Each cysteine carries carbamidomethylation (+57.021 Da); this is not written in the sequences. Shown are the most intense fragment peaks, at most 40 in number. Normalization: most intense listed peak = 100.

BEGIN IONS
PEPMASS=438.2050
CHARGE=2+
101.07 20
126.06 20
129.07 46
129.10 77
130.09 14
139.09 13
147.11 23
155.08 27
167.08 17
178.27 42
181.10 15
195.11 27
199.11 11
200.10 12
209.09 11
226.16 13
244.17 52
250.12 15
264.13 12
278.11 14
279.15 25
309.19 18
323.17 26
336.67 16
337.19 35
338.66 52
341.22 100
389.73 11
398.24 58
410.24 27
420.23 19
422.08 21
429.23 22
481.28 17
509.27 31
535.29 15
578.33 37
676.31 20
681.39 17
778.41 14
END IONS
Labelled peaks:
147.11 → y1
398.24 → y4
676.31 → y6
338.66 → y6(2+)
129.07 → b2
200.10 → b3
129.10 → y1-H2O
130.09 → y1-NH3
481.28 → y5-H3PO4
578.33 → y6-H3PO4
279.15 → b4-H2O
101.07 → a2
Sequence: GAAPT[+79.9663]PPGK
Chance of being right: 95%
Other candidates: nothing close
Chemical formula: C35H59N10O14P; Calculated mass: 874.3950 Da; Precursor mass error: +0.5 ppm; Intensity explained: 38%; Observed mass: 874.395 Da; Residues whose order the peaks leave open: G1-A2, P4-T5, P6-G8

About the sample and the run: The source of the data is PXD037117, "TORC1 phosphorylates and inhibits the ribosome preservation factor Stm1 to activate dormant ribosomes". Organisms in this study: Saccharomyces cerevisiae and Homo sapiens. Cells lysed in guanidine HCl, reduced, alkylated with chloroacetamide, trypsin digested, C18 desalted, Fe(III)-IMAC phosphopeptide enrichment; EASY-nLC 1200 C18 nanoLC, Orbitrap Fusion Lumos DDA with HCD and Orbitrap MS2. Sample details: extract: phosphopeptides (Fe(III)-IMAC enrichment). Instrument = Orbitrap Fusion Lumos.